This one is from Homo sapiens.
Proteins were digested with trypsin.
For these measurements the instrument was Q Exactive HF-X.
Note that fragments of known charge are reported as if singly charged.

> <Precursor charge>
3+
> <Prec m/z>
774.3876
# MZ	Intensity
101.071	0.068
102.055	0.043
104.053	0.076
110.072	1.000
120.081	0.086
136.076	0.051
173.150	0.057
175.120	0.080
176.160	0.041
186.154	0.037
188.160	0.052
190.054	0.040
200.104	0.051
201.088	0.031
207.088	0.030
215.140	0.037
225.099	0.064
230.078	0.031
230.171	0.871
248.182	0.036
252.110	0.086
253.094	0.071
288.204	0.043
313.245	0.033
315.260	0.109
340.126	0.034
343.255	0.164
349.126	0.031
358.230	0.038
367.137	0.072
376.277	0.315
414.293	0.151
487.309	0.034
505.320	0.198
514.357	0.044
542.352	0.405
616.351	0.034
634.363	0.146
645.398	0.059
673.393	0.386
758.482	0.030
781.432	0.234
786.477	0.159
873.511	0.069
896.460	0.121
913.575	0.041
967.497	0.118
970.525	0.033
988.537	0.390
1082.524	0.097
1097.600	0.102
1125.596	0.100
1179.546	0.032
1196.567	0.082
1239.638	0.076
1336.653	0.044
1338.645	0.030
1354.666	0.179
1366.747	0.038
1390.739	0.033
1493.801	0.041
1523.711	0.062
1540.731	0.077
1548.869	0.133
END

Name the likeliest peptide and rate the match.
* [+229.1629]-LAQMISDHNDADFEEK[+229.1629]	very strong, 99%

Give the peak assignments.
110.072 → imm. H
230.171 → intact tag
542.352 → b3
988.537 → b7
673.393 → b4
376.277 → y1
781.432 → y4
505.320 → y2
1354.666 → b10
343.255 → b1
786.477 → b5
414.293 → b2
634.363 → y3
896.460 → y5
967.497 → y6
315.260 → a1
1097.600 → a8
1125.596 → b8
1082.524 → y7
252.110 → internal HN
120.081 → imm. F
1196.567 → y8
1540.731 → b12
1239.638 → b9
104.053 → imm. M
367.137 → internal DHN
253.094 → internal DH
873.511 → b6
101.071 → imm. Q
225.099 → internal DH-CO
1523.711 → b12-NH3
645.398 → a4
200.104 → internal AQ
514.357 → a3
1336.653 → b10-H2O
102.055 → imm. E
487.309 → y2-H2O
340.126 → internal SDH
616.351 → y3-H2O
970.525 → b7-H2O
1179.546 → y8-NH3
230.078 → internal ND
758.482 → a5